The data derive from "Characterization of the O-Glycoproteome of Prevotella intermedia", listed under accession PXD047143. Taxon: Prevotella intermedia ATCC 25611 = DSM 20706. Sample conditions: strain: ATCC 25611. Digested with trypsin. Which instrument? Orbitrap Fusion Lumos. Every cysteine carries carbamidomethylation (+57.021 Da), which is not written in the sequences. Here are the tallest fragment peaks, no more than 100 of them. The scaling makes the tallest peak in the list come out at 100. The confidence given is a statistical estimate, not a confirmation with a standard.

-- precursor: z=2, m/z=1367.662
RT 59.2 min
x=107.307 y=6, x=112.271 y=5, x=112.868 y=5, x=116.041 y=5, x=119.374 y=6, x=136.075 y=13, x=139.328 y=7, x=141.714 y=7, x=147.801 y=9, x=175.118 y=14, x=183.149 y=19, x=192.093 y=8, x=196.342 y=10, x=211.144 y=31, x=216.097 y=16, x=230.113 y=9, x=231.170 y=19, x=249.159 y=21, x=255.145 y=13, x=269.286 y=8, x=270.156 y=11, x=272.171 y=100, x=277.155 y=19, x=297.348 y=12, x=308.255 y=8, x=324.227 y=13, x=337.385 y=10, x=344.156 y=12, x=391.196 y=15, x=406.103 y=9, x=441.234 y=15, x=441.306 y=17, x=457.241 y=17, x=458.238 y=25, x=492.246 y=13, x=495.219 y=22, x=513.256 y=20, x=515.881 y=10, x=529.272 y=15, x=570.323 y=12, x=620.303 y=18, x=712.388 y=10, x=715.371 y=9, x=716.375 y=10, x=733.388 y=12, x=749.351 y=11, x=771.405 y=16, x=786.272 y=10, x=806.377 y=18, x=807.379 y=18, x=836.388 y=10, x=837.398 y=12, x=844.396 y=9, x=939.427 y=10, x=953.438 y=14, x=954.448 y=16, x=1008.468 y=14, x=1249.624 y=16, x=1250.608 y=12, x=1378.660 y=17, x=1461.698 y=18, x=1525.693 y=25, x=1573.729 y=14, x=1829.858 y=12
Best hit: YINTQLLGTVNFSNWFGGYTGEPR (0.90)
Chemical formula: C126H180N32O37 | Calculated mass: 2733.3187 Da | Matched intensity: 33% | Cleavages seen: 9 of 23 | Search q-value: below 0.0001 | Residues the ladder does not order: Y1-I2, L7-F16, G17-T20, G21-E22
Peak labels: 272.17 is y2 | 458.24 is y4 | 249.16 is a2 | 277.16 is b2 | 620.30 is b5 | 457.24 is internal INTQ | 391.20 is b3 | 175.12 is y1 | 492.25 is b4 | 136.08 is immonium Y | 255.15 is y2-NH3 | 733.39 is b6 | 344.16 is internal NTQ | 836.39 is y8 | 715.37 is b6-H2O